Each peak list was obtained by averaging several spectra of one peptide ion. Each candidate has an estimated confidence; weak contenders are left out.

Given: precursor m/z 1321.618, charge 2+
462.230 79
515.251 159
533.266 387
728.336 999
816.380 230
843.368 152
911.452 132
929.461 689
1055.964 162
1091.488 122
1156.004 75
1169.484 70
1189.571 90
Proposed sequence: FSVQAPGEIPYNGIYYDPPEEEK (very likely)
Calculated monoisotopic mass: 2641.2224 Da
Share of listed intensity explained: 89%
Backbone bonds with an ion: 8 of 22
Residues whose order the peaks leave open: F1-Q4, P6-E8, P10-Y11, N12-I14, P18-K23
Fragment assignments:
| m/z | ion |
|---|---|
| 728.336 | y6 |
| 929.461 | b9 |
| 533.266 | b5 |
| 816.380 | b8 |
| 515.251 | b5-H2O |
| 843.368 | y7 |
| 911.452 | b9-H2O |
| 1189.571 | b11 |
| 462.230 | b4 |
| 1169.484 | y9 |

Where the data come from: The sample under study is from Zea mays. The fragments were produced by CID.